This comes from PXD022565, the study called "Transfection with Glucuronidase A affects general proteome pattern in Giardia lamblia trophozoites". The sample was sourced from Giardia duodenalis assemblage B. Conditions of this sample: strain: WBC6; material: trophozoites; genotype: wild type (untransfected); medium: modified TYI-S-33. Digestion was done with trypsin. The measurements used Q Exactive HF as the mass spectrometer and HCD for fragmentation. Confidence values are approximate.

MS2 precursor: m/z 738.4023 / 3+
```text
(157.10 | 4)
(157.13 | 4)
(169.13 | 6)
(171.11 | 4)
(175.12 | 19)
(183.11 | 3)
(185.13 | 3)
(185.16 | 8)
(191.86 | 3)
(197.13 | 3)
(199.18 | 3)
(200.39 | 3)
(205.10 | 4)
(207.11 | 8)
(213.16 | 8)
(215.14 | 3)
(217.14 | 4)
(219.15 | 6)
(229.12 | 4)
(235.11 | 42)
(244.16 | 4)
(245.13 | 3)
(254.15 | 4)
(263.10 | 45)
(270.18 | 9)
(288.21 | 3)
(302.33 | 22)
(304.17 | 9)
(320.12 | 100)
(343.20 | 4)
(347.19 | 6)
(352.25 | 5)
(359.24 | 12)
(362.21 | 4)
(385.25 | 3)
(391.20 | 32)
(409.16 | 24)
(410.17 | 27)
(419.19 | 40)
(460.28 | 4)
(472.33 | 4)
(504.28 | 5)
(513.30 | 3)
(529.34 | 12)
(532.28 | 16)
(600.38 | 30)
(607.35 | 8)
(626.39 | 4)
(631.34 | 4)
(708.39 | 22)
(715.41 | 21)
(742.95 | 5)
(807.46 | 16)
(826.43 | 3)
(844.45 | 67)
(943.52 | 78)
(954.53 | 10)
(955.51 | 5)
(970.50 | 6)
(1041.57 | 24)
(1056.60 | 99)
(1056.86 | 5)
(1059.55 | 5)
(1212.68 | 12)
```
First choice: LGLTQIC[+57.0215]TTAISFVTFLAEK
Confidence in the match: probable
Error: +1.7 ppm; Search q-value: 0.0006; Precursor neutral mass: 2212.185 Da; Stretches of unproven order: L1-G2, L3-Q5, C7-A10, A18-K20
Peaks accounted for: 347.19 = y3 | 460.28 = y4 | 607.35 = y5 | 708.39 = y6 | 807.46 = y7 | 954.53 = y8 | 1041.57 = y9 | 171.11 = b2 | 513.30 = b5 | 626.39 = b6 | 1059.55 = b10 | 970.50 = b9-H2O
Likely co-fragmented peptide: DFGVLVEDAGIALR [z=2] - 175.12 = y1 | 263.10 = b2 | 320.12 = b3 | 359.24 = y3 | 419.19 = b4 | 472.33 = y4 | 529.34 = y5 | 532.28 = b5 | 600.38 = y6 | 715.41 = y7 | 844.45 = y8 | 943.52 = y9 | 1056.60 = y10